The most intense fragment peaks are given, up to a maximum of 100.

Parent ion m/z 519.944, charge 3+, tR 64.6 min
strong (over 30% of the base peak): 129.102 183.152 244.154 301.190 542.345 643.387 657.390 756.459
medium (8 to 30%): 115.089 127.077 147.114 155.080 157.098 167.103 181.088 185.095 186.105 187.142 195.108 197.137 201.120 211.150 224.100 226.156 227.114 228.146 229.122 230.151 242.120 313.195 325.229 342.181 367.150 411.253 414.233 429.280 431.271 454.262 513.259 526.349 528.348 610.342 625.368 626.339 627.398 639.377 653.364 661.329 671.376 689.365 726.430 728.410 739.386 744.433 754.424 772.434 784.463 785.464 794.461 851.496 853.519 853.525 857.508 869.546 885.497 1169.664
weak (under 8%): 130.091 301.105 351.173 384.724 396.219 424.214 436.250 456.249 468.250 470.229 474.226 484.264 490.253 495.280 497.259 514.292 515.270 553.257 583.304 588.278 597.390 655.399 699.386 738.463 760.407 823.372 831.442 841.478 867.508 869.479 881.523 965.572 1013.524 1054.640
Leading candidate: IQDSALVAAAELSNR, tentative, 60%
Observed mass: 1556.810 Da
Labelled peaks: 689.37 [y6], 760.41 [y7], 831.44 [y8], 841.48 [a9], 869.48 [b9]

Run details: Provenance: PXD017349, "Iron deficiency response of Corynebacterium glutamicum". In terms of species, the sample is from Corynebacterium glutamicum ATCC 13032. The study examines how the soil bacterium Corynebacterium glutamicum adjusts its proteome to iron limitation during growth in glucose minimal medium. Wild-type cells were grown with regular (36 µM) or low (1 µM) iron in biological triplicates, with technical replicates, and harvested in late exponential phase. They were analysed by shotgun nanoLC-MS/MS and SWATH-MS quantification. The sample: strain: ATCC 13032; genotype: wild type; material: cells; medium: glucose minimal medium; time: late exponential phase; treatment: regular iron; dose: 36 µM iron. Proteolysis was carried out with trypsin. Measured on TripleTOF 6600.